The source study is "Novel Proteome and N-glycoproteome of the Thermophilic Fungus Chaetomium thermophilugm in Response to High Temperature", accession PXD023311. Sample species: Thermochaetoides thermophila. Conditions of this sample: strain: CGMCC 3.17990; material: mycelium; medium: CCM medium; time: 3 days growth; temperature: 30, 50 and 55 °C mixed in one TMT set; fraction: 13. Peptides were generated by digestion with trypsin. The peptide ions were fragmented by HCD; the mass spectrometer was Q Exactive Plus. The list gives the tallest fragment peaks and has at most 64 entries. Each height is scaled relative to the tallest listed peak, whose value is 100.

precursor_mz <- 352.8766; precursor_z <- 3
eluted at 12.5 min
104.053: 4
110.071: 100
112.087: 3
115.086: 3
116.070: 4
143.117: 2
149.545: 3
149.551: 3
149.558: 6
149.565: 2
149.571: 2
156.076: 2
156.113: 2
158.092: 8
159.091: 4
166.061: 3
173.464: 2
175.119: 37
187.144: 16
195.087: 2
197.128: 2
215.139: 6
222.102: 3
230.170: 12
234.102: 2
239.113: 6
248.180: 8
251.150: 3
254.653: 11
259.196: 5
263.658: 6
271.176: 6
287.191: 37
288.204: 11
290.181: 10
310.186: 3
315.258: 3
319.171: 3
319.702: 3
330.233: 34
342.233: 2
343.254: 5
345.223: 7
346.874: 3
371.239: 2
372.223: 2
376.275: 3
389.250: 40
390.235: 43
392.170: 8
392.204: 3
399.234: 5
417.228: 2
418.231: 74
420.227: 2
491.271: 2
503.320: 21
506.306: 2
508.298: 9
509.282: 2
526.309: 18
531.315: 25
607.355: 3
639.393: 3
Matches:
#1 [TMT6plex]-GMLHTLR (prob. 0.99)
Elemental formula: C43[13C]4H82N13[15N]O11S; Mass error: -3.1 ppm; Precursor neutral mass: 1055.608 Da
Annotation:
m/z 104.05: imm. M
m/z 110.07: imm. H
m/z 112.09: imm. R-NH3
m/z 158.09: y1-NH3
m/z 175.12: y1
m/z 187.14: internal TL-CO
m/z 197.13: internal TL-H2O
m/z 215.14: internal TL
m/z 230.17: whole tag
m/z 239.11: internal HT
m/z 251.15: internal LH
m/z 254.65: y4-H2O^2
m/z 259.20: a1
m/z 263.66: y4^2
m/z 271.18: y2-NH3
m/z 287.19: b1
m/z 288.20: y2
m/z 346.87: precursor-H2O^3
m/z 371.24: y3-H2O
m/z 372.22: y3-NH3
m/z 389.25: y3
m/z 390.24: a2
m/z 418.23: b2
m/z 503.32: a3
m/z 508.30: y4-H2O
m/z 509.28: y4-NH3
m/z 526.31: y4
m/z 531.32: b3
m/z 639.39: y5